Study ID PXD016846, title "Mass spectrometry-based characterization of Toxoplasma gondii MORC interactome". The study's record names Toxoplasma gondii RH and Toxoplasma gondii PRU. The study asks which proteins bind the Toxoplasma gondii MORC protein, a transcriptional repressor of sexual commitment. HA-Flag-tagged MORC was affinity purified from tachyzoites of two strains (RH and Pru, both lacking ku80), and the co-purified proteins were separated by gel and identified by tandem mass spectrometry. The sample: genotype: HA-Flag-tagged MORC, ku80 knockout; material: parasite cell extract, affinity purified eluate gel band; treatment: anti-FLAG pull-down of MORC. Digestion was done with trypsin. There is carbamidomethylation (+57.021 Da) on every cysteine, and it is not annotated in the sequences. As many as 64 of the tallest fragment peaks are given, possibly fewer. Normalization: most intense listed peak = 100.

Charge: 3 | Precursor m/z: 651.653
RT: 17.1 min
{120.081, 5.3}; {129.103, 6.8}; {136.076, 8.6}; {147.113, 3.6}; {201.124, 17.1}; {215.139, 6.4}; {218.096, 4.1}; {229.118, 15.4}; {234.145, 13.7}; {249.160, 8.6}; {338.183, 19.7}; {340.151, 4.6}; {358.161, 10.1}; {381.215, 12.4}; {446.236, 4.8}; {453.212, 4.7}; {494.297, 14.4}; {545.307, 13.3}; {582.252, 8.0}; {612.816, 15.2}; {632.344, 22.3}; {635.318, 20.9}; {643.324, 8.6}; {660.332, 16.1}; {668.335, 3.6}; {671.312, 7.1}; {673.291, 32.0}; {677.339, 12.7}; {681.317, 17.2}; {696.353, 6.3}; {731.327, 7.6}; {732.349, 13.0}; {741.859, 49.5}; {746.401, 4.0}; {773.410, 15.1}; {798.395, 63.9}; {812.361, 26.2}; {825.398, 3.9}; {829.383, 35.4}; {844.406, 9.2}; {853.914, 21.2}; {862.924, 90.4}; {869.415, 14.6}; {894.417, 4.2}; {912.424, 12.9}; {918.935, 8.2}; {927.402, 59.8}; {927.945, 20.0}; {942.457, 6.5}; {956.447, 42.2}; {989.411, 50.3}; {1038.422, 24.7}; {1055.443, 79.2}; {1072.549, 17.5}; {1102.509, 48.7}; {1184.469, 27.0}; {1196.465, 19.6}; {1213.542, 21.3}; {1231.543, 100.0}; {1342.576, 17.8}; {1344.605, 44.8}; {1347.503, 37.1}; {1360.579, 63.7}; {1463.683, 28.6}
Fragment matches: 120.08 = imm. F; 129.10 = y1-18; 147.11 = y1; 201.12 = a2; 229.12 = b2; 234.15 = y2; 340.15 = b3-18; 358.16 = b3; 381.22 = y3; 494.30 = y4; 612.82 = y11^2+; 668.34 = y12-18^2+; 677.34 = y12^2+; 696.35 = y6; 741.86 = y13^2+; 798.40 = y14^2+; 825.40 = y7; 853.91 = y15-18^2+; 862.92 = y15^2+; 894.42 = y8-18; 912.42 = y8; 918.94 = y16-17^2+; 942.46 = b8
Hits:
* VEEIEEGRVSESDLFSK (99%)
PTMs: none | Formula: C83H133N21O33 | Monoisotopic mass: 1951.9375 Da | Explained intensity: 28% | Backbone bonds with an ion: 13 of 16 | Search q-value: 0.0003 | Species: Toxoplasma gondii